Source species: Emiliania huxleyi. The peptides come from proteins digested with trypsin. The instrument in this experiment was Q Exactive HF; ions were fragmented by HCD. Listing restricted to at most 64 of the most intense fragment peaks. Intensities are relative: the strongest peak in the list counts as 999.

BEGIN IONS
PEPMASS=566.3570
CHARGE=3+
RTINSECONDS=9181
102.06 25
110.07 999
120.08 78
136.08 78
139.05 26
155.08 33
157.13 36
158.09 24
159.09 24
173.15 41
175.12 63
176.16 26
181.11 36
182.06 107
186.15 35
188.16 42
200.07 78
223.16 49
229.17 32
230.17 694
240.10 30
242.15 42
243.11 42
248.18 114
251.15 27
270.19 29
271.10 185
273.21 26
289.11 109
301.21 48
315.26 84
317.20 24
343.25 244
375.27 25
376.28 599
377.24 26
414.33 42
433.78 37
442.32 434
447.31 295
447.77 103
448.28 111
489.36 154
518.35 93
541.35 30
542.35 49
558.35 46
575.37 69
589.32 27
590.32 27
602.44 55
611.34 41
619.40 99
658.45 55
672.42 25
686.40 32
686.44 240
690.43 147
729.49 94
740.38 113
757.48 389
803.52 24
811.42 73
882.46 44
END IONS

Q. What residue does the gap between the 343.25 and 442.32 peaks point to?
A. Subtraction gives 99.07, which matches the residue mass of valine (V) (99.07).

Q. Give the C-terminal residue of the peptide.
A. It is lysine (K).

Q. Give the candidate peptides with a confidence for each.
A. (+229.16)-IVPFAHIATAAK(+229.16)
Chance of being right: 0.99

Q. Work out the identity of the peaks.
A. 110.07 imm(H), 120.08 imm(F), 223.16 int HI-CO, 230.17 whole tag, 251.15 int HI, 315.26 a1, 343.25 b1, 376.28 y1, 414.33 a2, 442.32 b2, 447.31 y2, 447.77 b6(2+), 518.35 y3, 619.40 y4, 658.45 a4, 672.42 y5-H2O, 686.44 b4, 690.43 y5, 729.49 a5, 757.48 b5, 803.52 y6
Likely co-fragmented peptide: (+229.16)-AFYEAALQQAK(+229.16), 3+, precursor 566.66. Ions: 448.28 b2, 575.37 y3, 611.34 b3, 740.38 b4, 811.42 b5, 882.46 b6